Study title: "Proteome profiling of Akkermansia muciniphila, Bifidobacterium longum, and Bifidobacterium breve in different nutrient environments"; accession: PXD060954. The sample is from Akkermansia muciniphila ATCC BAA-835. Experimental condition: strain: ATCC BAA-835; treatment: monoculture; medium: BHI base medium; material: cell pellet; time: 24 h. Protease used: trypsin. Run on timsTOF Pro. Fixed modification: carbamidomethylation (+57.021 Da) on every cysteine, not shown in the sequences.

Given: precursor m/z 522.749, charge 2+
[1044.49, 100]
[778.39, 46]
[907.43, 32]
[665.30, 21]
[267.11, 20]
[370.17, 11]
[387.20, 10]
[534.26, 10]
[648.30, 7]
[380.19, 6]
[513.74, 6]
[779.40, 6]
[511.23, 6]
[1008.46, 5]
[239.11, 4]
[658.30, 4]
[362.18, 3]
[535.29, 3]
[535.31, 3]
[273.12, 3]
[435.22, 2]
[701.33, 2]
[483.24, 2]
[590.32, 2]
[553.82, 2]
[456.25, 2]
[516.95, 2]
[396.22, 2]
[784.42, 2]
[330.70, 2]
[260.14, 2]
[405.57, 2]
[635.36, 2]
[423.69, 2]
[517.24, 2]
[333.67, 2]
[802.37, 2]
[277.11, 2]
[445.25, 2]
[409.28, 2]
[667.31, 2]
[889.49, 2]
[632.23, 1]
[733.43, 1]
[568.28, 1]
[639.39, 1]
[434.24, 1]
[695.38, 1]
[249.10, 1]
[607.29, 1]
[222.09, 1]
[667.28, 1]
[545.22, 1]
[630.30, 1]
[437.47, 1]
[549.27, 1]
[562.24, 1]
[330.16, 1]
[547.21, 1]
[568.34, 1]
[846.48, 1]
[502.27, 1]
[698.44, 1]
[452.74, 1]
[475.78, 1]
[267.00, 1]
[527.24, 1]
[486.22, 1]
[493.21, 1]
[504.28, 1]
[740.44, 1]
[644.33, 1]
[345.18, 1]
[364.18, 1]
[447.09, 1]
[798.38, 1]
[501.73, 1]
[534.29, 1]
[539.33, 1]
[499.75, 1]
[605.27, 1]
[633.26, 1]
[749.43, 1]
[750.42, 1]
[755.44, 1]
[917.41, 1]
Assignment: HELMFPDR [very high]
Modifications: none; Calculated mass: 1043.4859 Da; Matched intensity: 72%; Cleavages seen: 5 of 7; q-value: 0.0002; From protein: Tetratricopeptide repeat protein (Amuc_0543, B2UP11); Protein positions: 297-304; Measured neutral mass: 1043.483 Da; Cleavage: one end was not made by the enzyme
Explained peaks: 1044.49 is prec; 778.39 is y6; 907.43 is y7; 665.30 is y5; 267.11 is b2; 370.17 is y3-NH3; 387.20 is y3; 534.26 is y4; 380.19 is b3; 513.74 is prec-H2O^2+; 511.23 is b4; 239.11 is a2; 658.30 is b5; 362.18 is b3-H2O; 273.12 is y2-NH3; 517.24 is y4-NH3; 249.10 is b2-H2O; 630.30 is a5